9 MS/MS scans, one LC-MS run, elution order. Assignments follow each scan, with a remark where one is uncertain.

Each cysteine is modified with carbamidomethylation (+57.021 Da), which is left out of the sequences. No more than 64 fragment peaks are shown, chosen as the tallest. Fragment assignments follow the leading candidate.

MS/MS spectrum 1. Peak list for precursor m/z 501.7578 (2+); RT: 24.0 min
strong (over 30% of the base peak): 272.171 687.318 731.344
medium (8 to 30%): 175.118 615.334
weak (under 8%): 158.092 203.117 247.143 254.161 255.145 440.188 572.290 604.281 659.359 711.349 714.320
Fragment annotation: 175.118 is y1 +R; 272.171 is y2 +P; 731.344 is b6; 158.092 is y1-NH3; 254.161 is y2-H2O; 255.145 is y2-NH3; 711.349 is y6-NH3; 714.320 is b6-NH3; 247.143 is a2
Match: [Delta:H(2)C(2)]-TFANRDPR
Posterior probability: 40%
Also possible: none of these - 60%

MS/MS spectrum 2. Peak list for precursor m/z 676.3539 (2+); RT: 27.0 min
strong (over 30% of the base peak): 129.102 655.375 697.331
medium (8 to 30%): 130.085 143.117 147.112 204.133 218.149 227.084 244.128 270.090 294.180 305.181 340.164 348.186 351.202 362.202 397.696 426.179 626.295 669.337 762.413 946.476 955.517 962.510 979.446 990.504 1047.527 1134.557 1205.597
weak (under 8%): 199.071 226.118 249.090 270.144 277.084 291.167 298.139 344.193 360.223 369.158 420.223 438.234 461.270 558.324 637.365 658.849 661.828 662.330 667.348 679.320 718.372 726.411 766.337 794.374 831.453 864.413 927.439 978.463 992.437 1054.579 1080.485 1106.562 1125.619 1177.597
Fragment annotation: nothing assigned
Match: no peptide assigned

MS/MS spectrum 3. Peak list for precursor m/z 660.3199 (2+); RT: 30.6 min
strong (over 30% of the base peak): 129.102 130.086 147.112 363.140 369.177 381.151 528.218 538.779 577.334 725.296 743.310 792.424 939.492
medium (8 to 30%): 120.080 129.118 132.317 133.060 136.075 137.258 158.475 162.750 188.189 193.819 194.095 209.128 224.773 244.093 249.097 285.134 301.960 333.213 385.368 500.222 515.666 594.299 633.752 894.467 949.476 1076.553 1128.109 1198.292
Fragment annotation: 147.112 is y1 +K; 333.213 is y3 +SV; 577.334 is y5 +PF; 792.424 is y7 +SQ; 939.492 is y8 +F; 1076.553 is y9 +H; 538.779 is y9++; 244.093 is b2 +DQ; 381.151 is b3 +H; 528.218 is b4 +F; 743.310 is b6 +SQ; 129.102 is y1-H2O; 130.086 is y1-NH3; 594.299 is y10-NH3++; 363.140 is b3-H2O; 725.296 is b6-H2O; 500.222 is a4; 285.134 is internal HF; 120.080 is imm(F)
Match: DQHFSQPFSVK
Posterior probability: 99%
Also possible: n/a
Organism: Flavobacterium johnsoniae

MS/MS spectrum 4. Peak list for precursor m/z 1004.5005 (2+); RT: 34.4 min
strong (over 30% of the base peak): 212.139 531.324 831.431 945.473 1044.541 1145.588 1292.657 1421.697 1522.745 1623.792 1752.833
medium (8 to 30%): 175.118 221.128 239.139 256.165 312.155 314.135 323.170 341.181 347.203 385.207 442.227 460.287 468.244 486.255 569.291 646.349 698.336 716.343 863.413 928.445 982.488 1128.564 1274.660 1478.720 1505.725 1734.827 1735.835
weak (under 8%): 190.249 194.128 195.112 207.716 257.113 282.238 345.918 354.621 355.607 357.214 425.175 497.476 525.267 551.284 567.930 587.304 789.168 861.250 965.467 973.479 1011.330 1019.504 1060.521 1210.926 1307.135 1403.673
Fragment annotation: 175.118 is y1 +R; 347.203 is y3 +AT; 460.287 is y4 +L; 531.324 is y5 +A; 646.349 is y6 +D; 831.431 is y8 +GQ; 945.473 is y9 +N; 1044.541 is y10 +V; 1145.588 is y11 +T; 1292.657 is y12 +F; 1421.697 is y13 +E; 1522.745 is y14 +T; 1623.792 is y15 +T; 1752.833 is y16 +E; 256.165 is b2 +[Delta:H(2)C(2)]-TK; 385.207 is b3 +E; 486.255 is b4 +T; 587.304 is b5 +T; 716.343 is b6 +E; 863.413 is b7 +F; 928.445 is y9-NH3; 1128.564 is y11-NH3; 1505.725 is y14-NH3; 1734.827 is y16-H2O; 239.139 is b2-NH3; 468.244 is b4-H2O; 569.291 is b5-H2O; 698.336 is b6-H2O; 357.214 is a3; 1735.835 is y16-H2O M+1
Match: [Delta:H(2)C(2)]-TKETTEFTVNGQDALATR
Posterior probability: 30%
Also possible: none of these - 70%

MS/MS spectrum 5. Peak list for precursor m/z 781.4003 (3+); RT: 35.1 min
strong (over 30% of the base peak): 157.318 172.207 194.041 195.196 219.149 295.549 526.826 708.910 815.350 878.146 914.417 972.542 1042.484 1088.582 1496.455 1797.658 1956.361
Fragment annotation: 972.542 is y9; 815.350 is b7; 914.417 is b8 +V; 1042.484 is b9 +Q
Match: SGDKTYYVQVIDAKNNVLGEK picked at isotope +1
Posterior probability: 35%
Also possible: SGDKTYYVQVIDAKNN[Deamidated]VLGEK - 10%; SGDKTYYVQVIDAKN[Deamidated]NVLGEK - 10%; none of these - 45%

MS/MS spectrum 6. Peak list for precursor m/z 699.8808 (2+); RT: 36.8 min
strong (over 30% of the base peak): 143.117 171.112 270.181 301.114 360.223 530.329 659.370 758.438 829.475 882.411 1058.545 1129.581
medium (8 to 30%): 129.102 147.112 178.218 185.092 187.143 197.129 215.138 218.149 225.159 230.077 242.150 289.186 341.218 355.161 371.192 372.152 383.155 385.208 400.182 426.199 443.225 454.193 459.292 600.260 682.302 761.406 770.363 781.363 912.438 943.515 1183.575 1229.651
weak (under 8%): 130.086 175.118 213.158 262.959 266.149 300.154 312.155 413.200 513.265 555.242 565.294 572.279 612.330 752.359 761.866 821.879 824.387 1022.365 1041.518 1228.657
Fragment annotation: 147.112 is y1 +K; 218.149 is y2 +A; 289.186 is y3 +A; 360.223 is y4 +A; 459.292 is y5 +V; 530.329 is y6 +A; 659.370 is y7 +E; 758.438 is y8 +V; 829.475 is y9 +A; 943.515 is y10 +N; 1058.545 is y11 +N[Deamidated]; 1129.581 is y12 +A; 565.294 is y12++; 1228.657 is y13 +V; 171.112 is b2 +GI; 270.181 is b3 +V; 341.218 is b4 +A; 129.102 is y1-H2O; 130.086 is y1-NH3; 1041.518 is y11-NH3; 143.117 is a2; 213.158 is internal IV; 230.077 is internal N[Deamidated]N; 242.150 is internal AVA; 300.154 is internal AVE; 301.114 is internal AN[Deamidated]N; 371.192 is internal AVEA; 372.152 is internal AN[Deamidated]NA; 400.182 is internal VAN[Deamidated]N; 1229.651 is y13 M+1
Match: GIVAN[Deamidated]NAVEAVAAAK
Posterior probability: 95%
Also possible: n/a
Organism: Flavobacterium johnsoniae

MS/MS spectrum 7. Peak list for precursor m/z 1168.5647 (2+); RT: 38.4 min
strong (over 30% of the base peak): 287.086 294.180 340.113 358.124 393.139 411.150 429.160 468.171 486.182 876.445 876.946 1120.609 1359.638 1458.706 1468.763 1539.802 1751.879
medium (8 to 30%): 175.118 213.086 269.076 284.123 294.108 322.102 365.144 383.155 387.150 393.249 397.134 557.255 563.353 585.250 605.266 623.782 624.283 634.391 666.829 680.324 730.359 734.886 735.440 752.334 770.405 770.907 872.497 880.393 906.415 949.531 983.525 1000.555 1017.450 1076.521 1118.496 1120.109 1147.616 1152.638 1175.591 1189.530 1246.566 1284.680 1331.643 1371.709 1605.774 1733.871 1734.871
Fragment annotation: 294.180 is y2 +FK; 393.249 is y3 +V; 563.353 is y5 +GL; 634.391 is y6 +A; 735.440 is y7 +T; 872.497 is y8 +H; 1000.555 is y9 +Q; 1147.616 is y10 +F; 1284.680 is y11 +H; 1371.709 is y12 +S; 1468.763 is y13 +P; 734.886 is y13++; 1539.802 is y14 +A; 770.405 is y14++; 1751.879 is y16 +PD; 876.445 is y16++; 287.086 is b2 +[Acetyl]-ED; 358.124 is b3 +A; 429.160 is b4 +A; 486.182 is b5 +G; 585.250 is b6 +V; 983.525 is y9-NH3; 1733.871 is y16-H2O; 269.076 is b2-H2O; 340.113 is b3-H2O; 411.150 is b4-H2O; 468.171 is b5-H2O; 557.255 is a6; 213.086 is internal PD; 284.123 is internal PDA; 605.266 is internal PDAPSH; 770.907 is y14++ M+1; 876.946 is y16++ M+1; 1734.871 is y16-H2O M+1
Match: [Acetyl]-EDAAGVPDAPSHFQHTAGLVFK
Posterior probability: 90%
Also possible: n/a
Organism: Flavobacterium johnsoniae

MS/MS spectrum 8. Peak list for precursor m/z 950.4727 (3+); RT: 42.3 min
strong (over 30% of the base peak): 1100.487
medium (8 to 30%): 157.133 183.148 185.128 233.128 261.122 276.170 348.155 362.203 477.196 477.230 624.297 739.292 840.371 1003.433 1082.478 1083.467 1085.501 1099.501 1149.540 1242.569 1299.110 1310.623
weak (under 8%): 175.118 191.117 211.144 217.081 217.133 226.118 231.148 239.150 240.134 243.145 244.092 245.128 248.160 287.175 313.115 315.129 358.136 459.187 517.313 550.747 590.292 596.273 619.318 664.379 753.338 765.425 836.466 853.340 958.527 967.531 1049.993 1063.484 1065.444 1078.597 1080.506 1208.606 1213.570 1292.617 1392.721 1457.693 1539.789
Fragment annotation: 248.160 is y2 +TK; 362.203 is y3 +N; 477.230 is y4 +N[Deamidated]; 624.297 is y5 +F; 753.338 is y6 +E; 840.371 is y7 +S; 1003.433 is y8 +Y; 1100.487 is y9 +P; 550.747 is y9++; 1213.570 is y10 +I; 1310.623 is y11 +P; 1457.693 is y12 +F; 185.128 is b2 +LA; 517.313 is b5 +FKG; 664.379 is b6 +F; 765.425 is b7 +T; 836.466 is b8 +A; 1078.597 is b10 +NK; 1392.721 is b13 +NEA; 1539.789 is b14 +F; 1082.478 is y9-H2O; 1083.467 is y9-NH3; 1292.617 is y11-H2O; 157.133 is a2; 183.148 is internal PI-CO; 211.144 is internal PI; 217.081 is internal SE; 217.133 is internal FP-CO; 233.128 is internal PY-CO; 243.145 is internal NK; 244.092 is internal NE; 245.128 is internal FP; 261.122 is internal PY; 276.170 is internal FK; 315.129 is internal NEA; 348.155 is internal EAF; 477.196 is internal PYSE; 739.292 is internal PYSEFN[Deamidated]
Match: LAFKGFTANKNEAFPIPYSEFN[Deamidated]NTK
Posterior probability: 95%
Also possible: n/a
Organism: Flavobacterium johnsoniae

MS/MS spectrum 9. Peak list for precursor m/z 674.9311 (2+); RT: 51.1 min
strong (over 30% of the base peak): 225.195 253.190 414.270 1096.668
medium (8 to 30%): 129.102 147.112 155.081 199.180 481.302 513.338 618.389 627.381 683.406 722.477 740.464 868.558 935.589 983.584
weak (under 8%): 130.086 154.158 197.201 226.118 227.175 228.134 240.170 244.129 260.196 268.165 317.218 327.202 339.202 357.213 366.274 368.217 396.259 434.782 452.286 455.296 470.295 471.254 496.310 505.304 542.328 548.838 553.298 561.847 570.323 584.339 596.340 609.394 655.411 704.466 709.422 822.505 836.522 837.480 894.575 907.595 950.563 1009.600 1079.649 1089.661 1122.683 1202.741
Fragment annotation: 147.112 is y1 +K; 260.196 is y2 +I; 317.218 is y3 +G; 414.270 is y4 +P; 513.338 is y5 +V; 627.381 is y6 +N; 740.464 is y7 +I; 868.558 is y8 +K; 434.782 is y8++; 983.584 is y9 +D; 1096.668 is y10 +L; 548.838 is y10++; 253.190 is b2 +[Delta:H(2)C(2)]-IL; 366.274 is b3 +L; 481.302 is b4 +D; 609.394 is b5 +K; 722.477 is b6 +I; 836.522 is b7 +N; 935.589 is b8 +V; 1089.661 is b10 +PG; 1202.741 is b11 +I; 129.102 is y1-H2O; 130.086 is y1-NH3; 396.259 is y4-H2O; 496.310 is y5-NH3; 1079.649 is y10-NH3; 704.466 is b6-H2O; 225.195 is a2; 907.595 is a8; 155.081 is internal PG; 199.180 is internal LL-CO; 227.175 is internal LL; 228.134 is internal IN; 244.129 is internal DK; 268.165 is internal PGI; 327.202 is internal INV; 357.213 is internal LDK; 455.296 is internal KINV; 470.295 is internal LLDK; 471.254 is internal DKIN
Match: [Delta:H(2)C(2)]-ILLDKINVPGIK
Posterior probability: 25%
Also possible: none of these - 75%

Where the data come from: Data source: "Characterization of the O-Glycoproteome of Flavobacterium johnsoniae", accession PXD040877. Sample species: Flavobacterium johnsoniae UW101. Experimental condition: strain: UW101; extract: SDS-PAGE gel bands, trypsin digest. Cleaved with trypsin. Spectra from Orbitrap Fusion Lumos.